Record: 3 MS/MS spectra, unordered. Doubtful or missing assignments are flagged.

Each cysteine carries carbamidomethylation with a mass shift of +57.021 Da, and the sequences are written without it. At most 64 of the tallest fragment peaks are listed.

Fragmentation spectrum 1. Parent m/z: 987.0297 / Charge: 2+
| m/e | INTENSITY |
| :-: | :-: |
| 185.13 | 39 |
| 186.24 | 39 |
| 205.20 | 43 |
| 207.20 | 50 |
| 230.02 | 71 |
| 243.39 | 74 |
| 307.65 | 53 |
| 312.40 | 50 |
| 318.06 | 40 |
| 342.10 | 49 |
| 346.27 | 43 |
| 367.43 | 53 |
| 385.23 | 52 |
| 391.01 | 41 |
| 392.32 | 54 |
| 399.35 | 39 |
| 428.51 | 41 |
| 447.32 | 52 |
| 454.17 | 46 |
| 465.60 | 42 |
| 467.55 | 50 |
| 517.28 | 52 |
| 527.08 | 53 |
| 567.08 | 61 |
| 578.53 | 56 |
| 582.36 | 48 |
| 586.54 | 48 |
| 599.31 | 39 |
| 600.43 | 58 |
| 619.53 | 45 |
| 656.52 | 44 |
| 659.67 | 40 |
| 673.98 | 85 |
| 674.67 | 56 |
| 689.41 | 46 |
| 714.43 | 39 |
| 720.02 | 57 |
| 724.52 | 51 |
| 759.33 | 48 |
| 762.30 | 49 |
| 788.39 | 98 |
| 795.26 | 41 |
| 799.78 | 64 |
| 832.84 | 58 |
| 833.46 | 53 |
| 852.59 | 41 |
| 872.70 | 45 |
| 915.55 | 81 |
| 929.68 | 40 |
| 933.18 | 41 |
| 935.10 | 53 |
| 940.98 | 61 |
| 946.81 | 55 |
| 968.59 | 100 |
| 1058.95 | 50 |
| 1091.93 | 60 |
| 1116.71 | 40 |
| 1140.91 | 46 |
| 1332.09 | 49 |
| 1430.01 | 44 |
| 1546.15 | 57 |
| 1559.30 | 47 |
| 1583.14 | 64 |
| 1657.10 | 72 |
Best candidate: M(ox)GLPEVTLGLLPGFAGTQR (confidence 90%)
Calculated monoisotopic mass: 1972.0452 Da | Share of listed intensity explained: 8%
Ions assigned: 833.46 is y8, 946.81 is y9, 1116.71 is y11, 1430.01 is y14, 205.20 is b2, 318.06 is b3

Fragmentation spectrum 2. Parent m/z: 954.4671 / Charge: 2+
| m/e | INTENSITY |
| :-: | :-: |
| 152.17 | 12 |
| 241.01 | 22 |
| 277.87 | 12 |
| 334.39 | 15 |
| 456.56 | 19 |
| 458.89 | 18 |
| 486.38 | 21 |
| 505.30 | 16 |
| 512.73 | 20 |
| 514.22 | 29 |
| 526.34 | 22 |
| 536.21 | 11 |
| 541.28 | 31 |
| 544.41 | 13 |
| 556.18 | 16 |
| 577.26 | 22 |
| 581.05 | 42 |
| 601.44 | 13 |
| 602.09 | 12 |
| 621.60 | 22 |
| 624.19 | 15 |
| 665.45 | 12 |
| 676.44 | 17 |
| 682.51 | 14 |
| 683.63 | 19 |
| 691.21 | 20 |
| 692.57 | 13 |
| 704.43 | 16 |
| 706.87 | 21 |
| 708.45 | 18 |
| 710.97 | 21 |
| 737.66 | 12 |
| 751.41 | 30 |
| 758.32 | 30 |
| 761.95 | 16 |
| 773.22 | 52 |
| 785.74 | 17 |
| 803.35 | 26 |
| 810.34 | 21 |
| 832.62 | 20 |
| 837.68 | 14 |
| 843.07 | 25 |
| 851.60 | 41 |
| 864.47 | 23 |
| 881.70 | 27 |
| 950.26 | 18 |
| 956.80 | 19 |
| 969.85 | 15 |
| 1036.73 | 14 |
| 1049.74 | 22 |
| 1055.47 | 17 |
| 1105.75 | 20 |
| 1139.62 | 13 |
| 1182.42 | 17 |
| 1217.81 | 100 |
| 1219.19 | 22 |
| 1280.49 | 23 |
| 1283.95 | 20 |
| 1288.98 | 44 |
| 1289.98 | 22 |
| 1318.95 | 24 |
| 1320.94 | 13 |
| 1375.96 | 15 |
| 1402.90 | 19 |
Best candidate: ADAM(ox)GASAPAPAAQPAPQAAK (confidence 90%)
Calculated monoisotopic mass: 1906.9207 Da | Share of listed intensity explained: 25%
Ions assigned: 514.22 is y5, 682.51 is y7, 810.34 is y8, 881.70 is y9, 1049.74 is y11, 1217.81 is y13, 1288.98 is y14, 1375.96 is y15, 691.21 is b8, 665.45 is y7-NH3, 505.30 is a6, 1289.98 is y14 isotope

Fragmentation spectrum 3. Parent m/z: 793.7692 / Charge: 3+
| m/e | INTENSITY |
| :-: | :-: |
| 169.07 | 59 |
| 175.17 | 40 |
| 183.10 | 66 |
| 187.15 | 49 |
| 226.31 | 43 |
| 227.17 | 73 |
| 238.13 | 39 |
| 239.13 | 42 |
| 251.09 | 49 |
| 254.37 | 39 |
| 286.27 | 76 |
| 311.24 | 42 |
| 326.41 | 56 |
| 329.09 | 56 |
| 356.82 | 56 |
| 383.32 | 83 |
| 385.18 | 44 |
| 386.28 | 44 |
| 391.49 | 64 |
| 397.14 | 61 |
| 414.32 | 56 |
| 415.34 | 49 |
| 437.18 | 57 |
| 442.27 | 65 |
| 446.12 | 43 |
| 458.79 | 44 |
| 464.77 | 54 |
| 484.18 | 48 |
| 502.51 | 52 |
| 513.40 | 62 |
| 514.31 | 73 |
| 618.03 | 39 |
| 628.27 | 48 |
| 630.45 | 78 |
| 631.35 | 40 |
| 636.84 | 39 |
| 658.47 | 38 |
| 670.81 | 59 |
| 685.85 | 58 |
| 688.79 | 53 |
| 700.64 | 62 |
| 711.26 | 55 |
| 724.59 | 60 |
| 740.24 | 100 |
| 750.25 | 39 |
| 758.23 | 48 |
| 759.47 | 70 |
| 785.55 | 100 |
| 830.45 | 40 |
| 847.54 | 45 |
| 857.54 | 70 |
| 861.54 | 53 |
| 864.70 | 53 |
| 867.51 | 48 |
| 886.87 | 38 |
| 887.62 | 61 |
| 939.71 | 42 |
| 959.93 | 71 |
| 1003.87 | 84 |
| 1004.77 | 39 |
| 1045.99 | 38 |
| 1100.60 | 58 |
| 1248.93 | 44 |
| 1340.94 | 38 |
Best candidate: AAEGIAPKPLDANQM(ox)AALVELLK (confidence 30%)
Ions assigned: 502.51 is y4, 785.55 is y7, 329.09 is b4, 442.27 is b5, 513.40 is b6, 688.79 is b14^2, 939.71 is b19^2, 1003.87 is y9 or b20^2

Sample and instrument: Protease: trypsin. Fragmentation was done with HCD. Expect fragment mass errors of up to 0.5 m/z.